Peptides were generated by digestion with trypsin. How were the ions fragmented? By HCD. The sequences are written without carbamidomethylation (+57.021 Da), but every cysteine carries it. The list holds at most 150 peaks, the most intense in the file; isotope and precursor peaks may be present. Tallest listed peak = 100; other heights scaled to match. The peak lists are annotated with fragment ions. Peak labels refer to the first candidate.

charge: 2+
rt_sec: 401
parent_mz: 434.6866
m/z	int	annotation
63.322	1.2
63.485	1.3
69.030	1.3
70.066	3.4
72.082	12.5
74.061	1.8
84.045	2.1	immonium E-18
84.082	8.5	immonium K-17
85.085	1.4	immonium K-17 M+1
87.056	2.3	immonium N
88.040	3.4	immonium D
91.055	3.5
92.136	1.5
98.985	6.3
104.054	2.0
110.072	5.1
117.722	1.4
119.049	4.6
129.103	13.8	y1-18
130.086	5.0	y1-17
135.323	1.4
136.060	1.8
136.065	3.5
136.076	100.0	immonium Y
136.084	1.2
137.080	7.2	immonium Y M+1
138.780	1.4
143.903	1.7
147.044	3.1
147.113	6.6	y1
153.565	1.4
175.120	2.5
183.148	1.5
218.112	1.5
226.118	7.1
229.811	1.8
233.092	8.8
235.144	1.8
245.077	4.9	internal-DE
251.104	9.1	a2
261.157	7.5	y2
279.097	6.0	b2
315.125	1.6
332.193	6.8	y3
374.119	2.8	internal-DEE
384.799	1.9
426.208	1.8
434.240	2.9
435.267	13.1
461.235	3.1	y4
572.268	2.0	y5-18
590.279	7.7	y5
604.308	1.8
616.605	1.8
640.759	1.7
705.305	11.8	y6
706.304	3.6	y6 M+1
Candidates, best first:
#1 YDEEANK, fairly confident, 90%
Error: -2.7 ppm
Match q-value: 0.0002
Neutral mass: 867.359 Da